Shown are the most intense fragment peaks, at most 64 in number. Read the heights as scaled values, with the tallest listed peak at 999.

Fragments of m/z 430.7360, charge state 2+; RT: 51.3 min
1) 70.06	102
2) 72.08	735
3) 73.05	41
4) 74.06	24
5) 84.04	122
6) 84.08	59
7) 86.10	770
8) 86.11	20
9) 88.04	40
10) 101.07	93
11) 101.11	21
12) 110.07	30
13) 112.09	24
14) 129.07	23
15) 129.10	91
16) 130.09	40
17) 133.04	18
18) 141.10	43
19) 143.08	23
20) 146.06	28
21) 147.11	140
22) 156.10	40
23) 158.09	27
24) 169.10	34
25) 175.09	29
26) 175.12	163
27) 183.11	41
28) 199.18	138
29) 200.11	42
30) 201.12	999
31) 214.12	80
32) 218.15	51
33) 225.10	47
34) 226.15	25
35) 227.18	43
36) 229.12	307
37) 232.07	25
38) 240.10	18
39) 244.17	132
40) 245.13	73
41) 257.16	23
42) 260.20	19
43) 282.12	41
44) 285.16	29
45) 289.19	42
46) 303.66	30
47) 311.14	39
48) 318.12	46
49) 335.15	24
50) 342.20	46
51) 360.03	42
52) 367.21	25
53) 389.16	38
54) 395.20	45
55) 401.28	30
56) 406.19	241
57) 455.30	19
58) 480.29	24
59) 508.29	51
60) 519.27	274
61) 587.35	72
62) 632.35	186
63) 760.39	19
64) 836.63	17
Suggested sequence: DILIAC(cam)R, secure
Modified residues: carbamidomethylation on C6
Elemental formula: C36H65N11O11S
Theoretical neutral mass: 859.4586 Da
Precursor mass error: -1.3 ppm
Explained intensity: 55%
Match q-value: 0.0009
Observed mass: 859.457 Da
Residues whose order the peaks leave open: D1-I2
Explained peaks:
1) 70.06	102 <n/a>
2) 72.08	735 <n/a>
3) 73.05	41 <n/a>
4) 74.06	24 <n/a>
5) 84.04	122 <n/a>
6) 84.08	59 <n/a>
7) 86.10	770 <immonium L/I>
8) 86.11	20 <n/a>
9) 88.04	40 <a1>
10) 101.07	93 <n/a>
11) 101.11	21 <n/a>
12) 110.07	30 <n/a>
13) 112.09	24 <immonium R-NH3>
14) 129.07	23 <n/a>
15) 129.10	91 <n/a>
16) 130.09	40 <n/a>
17) 133.04	18 <immonium C(cam)>
18) 141.10	43 <n/a>
19) 143.08	23 <n/a>
20) 146.06	28 <n/a>
21) 147.11	140 <n/a>
22) 156.10	40 <n/a>
23) 158.09	27 <y1-NH3>
24) 169.10	34 <n/a>
25) 175.09	29 <n/a>
26) 175.12	163 <y1>
27) 183.11	41 <n/a>
28) 199.18	138 <internal IL-CO>
29) 200.11	42 <n/a>
30) 201.12	999 <a2>
31) 214.12	80 <n/a>
32) 218.15	51 <n/a>
33) 225.10	47 <n/a>
34) 226.15	25 <n/a>
35) 227.18	43 <internal IL>
36) 229.12	307 <b2>
37) 232.07	25 <internal AC(cam)>
38) 240.10	18 <n/a>
39) 244.17	132 <n/a>
40) 245.13	73 <n/a>
41) 257.16	23 <n/a>
42) 260.20	19 <n/a>
43) 282.12	41 <n/a>
44) 285.16	29 <n/a>
45) 289.19	42 <n/a>
46) 303.66	30 <n/a>
47) 311.14	39 <n/a>
48) 318.12	46 <y2-NH3>
49) 335.15	24 <y2>
50) 342.20	46 <b3>
51) 360.03	42 <n/a>
52) 367.21	25 <n/a>
53) 389.16	38 <y3-NH3>
54) 395.20	45 <n/a>
55) 401.28	30 <n/a>
56) 406.19	241 <y3>
57) 455.30	19 <n/a>
58) 480.29	24 <n/a>
59) 508.29	51 <n/a>
60) 519.27	274 <y4>
61) 587.35	72 <n/a>
62) 632.35	186 <y5>
63) 760.39	19 <n/a>
64) 836.63	17 <n/a>

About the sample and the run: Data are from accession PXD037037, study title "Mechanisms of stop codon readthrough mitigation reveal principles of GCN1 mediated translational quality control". Organisms in this study: Caenorhabditis elegans and Homo sapiens. Digestion was done with trypsin. Note that the data were acquired on Q Exactive HF with HCD fragmentation.